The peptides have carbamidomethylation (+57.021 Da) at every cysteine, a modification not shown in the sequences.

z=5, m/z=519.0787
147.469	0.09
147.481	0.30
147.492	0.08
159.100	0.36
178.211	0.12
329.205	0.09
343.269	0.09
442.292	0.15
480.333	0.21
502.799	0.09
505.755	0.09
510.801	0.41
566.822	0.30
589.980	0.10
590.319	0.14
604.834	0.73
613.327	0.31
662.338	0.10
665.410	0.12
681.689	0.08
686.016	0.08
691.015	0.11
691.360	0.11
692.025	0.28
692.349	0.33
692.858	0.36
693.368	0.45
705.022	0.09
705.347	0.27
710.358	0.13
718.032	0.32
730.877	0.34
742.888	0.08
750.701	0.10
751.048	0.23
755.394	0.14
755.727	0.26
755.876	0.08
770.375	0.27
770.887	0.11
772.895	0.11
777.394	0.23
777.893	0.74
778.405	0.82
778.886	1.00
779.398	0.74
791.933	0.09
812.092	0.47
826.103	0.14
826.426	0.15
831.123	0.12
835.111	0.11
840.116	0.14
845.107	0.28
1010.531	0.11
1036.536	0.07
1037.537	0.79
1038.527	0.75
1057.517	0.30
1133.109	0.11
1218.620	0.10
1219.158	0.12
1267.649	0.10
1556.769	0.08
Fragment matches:
z1 +R 159.10
z3 +AV 329.21
z4 +L 442.29
z10²⁺ 502.80
z11²⁺ +Q 566.82
z13²⁺ +DH 692.86
z15²⁺ +VV 791.93
z17³⁺ +AN 589.98
z21³⁺ 705.02
z22³⁺ +H 750.70
z24³⁺ +LI 826.10
c3 +VLI 343.27
c4 +H 480.33
c7 +AGG 665.41
c10 +CAN 1010.53
c10²⁺ 505.76
c12²⁺ +VV 604.83
c13²⁺ +D 662.34
c14²⁺ +H 730.88
c22³⁺ 755.39
c24³⁺ +AV 812.09
z17³⁺ M+1 590.32
c22³⁺ M+1 755.73
Putative peptide: VLIHAGGCANVVDHQGASPLHLAVR [confident, 98%]
Error: +0.8 ppm; Share of listed intensity explained: 30%; Precursor neutral mass: 2590.357 Da

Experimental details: Peptides were fragmented with ETD and the spectra were recorded on Orbitrap Fusion ETD. Origin: chemical peptide synthesis.